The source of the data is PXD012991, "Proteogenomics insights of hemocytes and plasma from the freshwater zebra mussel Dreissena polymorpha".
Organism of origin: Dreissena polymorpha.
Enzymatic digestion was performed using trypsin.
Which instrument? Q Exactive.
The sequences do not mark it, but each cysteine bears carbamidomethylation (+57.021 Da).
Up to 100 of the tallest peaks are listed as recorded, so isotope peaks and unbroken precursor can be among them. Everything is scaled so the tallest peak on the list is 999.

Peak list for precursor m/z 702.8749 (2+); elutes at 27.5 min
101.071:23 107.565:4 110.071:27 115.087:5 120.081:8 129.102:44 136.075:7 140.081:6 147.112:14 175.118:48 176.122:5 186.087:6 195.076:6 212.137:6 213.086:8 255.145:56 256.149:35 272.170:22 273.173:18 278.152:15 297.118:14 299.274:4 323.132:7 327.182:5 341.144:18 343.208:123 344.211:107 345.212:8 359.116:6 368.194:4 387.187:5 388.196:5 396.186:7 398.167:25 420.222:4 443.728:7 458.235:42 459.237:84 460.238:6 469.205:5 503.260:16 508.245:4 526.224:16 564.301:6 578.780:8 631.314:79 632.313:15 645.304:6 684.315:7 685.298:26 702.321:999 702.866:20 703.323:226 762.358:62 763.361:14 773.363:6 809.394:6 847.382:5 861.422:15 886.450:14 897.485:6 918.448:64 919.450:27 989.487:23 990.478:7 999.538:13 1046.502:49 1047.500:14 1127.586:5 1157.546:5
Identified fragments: 147.11: y1 +K, 278.15: y2 +M, 897.49: y7, 508.25: b5, 645.30: b6 +H, 773.36: b7 +Q, 387.19: b7^2, 886.45: b8 +I, 443.73: b8^2, 999.54: b9 +I, 1127.59: b10 +Q, 564.30: b10^2, 129.10: y1-18, 101.07: a2, 702.87: p^2, 110.07: H immonium
Top candidate: AGIEHHQIIQMK
Conf.: good
Mods: none
Molecular formula: C61H101N19O17S
Theoretical neutral mass: 1403.7344 Da
Share of listed intensity explained: 8%
Bonds covered: 7 of 11
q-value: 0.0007
Precursor neutral mass: 1403.735 Da
Likely also present: ETQGAGVMPNGTSR, charge 2, m/z 702.83; its peaks: 175.12: y1, 631.31: y6, 762.36: y7, 861.42: y8, 918.45: y9, 1046.50: y11